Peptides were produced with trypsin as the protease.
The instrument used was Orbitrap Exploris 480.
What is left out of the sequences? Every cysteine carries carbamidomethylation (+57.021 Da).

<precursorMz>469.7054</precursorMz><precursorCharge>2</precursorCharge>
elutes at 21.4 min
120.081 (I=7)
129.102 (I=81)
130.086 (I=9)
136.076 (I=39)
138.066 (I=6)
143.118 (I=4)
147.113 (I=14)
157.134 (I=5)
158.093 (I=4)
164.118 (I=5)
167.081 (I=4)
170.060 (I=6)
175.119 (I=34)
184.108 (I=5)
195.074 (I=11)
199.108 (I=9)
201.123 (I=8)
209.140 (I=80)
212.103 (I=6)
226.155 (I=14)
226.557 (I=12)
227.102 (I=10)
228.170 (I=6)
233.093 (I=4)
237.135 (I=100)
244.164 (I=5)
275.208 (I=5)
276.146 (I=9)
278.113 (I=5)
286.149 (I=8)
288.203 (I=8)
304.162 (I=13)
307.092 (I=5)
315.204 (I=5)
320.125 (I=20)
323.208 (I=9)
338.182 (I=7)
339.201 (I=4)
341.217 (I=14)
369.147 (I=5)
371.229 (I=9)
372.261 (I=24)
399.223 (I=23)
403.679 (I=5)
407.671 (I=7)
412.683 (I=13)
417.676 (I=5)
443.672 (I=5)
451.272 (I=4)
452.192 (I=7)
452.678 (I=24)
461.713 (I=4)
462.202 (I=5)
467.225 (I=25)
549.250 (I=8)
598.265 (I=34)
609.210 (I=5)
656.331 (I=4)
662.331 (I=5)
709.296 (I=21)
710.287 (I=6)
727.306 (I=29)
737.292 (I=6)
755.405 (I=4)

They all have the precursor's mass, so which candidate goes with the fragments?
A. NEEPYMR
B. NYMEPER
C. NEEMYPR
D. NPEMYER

Best fit: D
Ion types: b and y; matched: 2 for A, 4 for B, 2 for C and 7 for D.

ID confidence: very high
What each peak is:
imm. Y	136.08
y4	598.27
y1	175.12
y5	727.31
y3	467.23
y5-H2O	709.30
y2	304.16
y6^2+	412.68
b2-NH3	195.07
y2-H2O	286.15
b2	212.10
y5-NH3	710.29
y6-H2O^2+	403.68
a2	184.11
y1-NH3	158.09